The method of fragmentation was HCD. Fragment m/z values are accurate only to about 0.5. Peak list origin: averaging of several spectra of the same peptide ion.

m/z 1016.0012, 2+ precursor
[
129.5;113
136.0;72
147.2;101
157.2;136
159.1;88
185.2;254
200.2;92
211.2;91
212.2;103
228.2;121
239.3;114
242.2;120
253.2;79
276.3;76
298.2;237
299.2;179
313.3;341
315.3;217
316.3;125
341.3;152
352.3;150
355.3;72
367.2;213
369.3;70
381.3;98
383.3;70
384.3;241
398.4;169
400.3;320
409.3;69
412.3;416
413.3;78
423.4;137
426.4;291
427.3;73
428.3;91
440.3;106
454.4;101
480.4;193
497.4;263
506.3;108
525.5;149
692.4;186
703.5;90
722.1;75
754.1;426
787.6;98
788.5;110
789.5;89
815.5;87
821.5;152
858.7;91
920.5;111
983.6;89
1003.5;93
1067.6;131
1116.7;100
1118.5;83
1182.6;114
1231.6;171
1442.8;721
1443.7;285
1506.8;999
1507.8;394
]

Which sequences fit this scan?
* ALLAGVPNLDM(ox)VESVDDEK | 99%

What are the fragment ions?
147.2 y(1), 157.2 a(2), 185.2 b(2), 276.3 y(2), 298.2 b(3), 341.3 a(4), 352.3 b(4)-NH3, 369.3 b(4), 398.4 a(5), 409.3 b(5)-NH3, 426.4 b(5), 427.3 b(5) iso1, 497.4 a(6), 506.3 y(4), 525.5 b(6), 692.4 y(6), 754.1 y(13)++, 821.5 y(7), 858.7 y(16)-H2O++, 920.5 y(8), 1067.6 y(9), 1182.6 y(10), 1506.8 y(13), 1507.8 y(13) iso1